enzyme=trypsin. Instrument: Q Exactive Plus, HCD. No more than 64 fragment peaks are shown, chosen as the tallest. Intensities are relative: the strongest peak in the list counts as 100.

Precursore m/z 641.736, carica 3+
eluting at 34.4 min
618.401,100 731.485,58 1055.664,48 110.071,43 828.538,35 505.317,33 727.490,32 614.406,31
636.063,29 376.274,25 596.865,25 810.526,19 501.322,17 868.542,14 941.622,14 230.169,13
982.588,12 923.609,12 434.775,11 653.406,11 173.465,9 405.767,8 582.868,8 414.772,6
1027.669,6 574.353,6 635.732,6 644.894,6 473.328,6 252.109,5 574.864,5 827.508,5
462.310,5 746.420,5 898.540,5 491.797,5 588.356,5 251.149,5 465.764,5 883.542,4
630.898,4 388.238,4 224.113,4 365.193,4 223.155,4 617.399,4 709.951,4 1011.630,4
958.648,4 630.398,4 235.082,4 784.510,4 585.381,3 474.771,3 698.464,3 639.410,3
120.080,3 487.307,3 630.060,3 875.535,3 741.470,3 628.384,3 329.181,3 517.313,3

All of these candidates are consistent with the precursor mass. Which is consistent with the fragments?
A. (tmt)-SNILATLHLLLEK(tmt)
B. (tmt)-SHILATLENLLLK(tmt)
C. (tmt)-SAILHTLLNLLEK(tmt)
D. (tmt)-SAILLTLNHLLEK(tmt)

Which one? D, (tmt)-SAILLTLNHLLEK(tmt).

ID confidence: 0.99
Annotation: 110.071 = H immonium, 223.155 = int(HL-CO), 224.113 = int(NH-CO), 230.169 = cleaved tag, 251.149 = int(HL), 252.109 = int(NH), 329.181 = int(TLN), 365.193 = int(LNH), 376.274 = y1, 388.238 = b2, 434.775 = y5^2+, 473.328 = a3, 487.307 = y2-H2O, 491.797 = y6^2+, 501.322 = b3, 505.317 = y2, 588.356 = b9-NH3^2+, 596.865 = b9^2+, 614.406 = b4, 618.401 = y3, 635.732 = prec-H2O^3+, 636.063 = prec-NH3^3+, 644.894 = b10-NH3^2+, 653.406 = b10^2+, 709.951 = b11^2+, 727.490 = b5, 731.485 = y4, 810.526 = b6-H2O, 828.538 = b6, 868.542 = y5, 923.609 = b7-H2O, 941.622 = b7, 982.588 = y6, 1027.669 = a8, 1055.664 = b8